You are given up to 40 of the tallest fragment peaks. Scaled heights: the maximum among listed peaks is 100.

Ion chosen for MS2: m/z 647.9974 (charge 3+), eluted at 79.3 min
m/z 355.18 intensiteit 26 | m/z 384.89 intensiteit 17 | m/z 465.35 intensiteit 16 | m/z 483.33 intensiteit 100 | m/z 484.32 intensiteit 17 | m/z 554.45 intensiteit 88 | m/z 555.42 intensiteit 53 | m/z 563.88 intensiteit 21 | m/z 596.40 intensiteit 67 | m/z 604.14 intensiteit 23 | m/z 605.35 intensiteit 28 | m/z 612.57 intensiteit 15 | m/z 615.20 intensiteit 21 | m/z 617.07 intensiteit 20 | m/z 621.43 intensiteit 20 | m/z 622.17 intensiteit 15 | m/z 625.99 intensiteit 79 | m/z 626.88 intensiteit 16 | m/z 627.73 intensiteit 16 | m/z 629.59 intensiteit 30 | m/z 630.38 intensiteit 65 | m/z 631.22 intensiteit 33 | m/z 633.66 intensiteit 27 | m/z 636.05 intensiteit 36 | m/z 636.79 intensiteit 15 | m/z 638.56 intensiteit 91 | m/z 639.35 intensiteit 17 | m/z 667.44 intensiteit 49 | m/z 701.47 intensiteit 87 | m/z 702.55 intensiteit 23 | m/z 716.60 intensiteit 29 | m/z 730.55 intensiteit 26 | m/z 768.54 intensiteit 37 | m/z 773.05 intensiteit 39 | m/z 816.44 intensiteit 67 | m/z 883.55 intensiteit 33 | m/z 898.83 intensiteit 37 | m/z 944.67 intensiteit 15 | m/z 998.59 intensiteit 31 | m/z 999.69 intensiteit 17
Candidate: [+43.0058]-GRLIAFDQDDTALQHAK
Chance of being right: 80%
Not ruled out: something else [20%]
Precursor neutral mass: 1940.970 Da
Peak labels: 355.18 -> y3, 384.89 -> y7 2+, 465.35 -> b4-H2O or y4-H2O, 483.33 -> y4 or b4, 554.45 -> b5, 563.88 -> y10 2+, 596.40 -> y5, 612.57 -> y11-H2O 2+, 621.43 -> y11 2+, 629.59 -> b11-H2O 2+, 638.56 -> b11 2+, 667.44 -> y6, 701.47 -> b6, 702.55 -> b6 M+1, 730.55 -> y13 2+ or b13 2+, 768.54 -> y7, 816.44 -> b7, 883.55 -> y8, 898.83 -> b16 2+, 944.67 -> b8, 998.59 -> y9, 999.69 -> y9 M+1

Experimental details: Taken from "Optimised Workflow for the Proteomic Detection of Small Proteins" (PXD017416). Species of origin: Bacillus subtilis subsp. subtilis str. 168. Peptides were produced with trypsin as the protease. Fragmentation used: CID. Fragment tolerance: 0.5 m/z.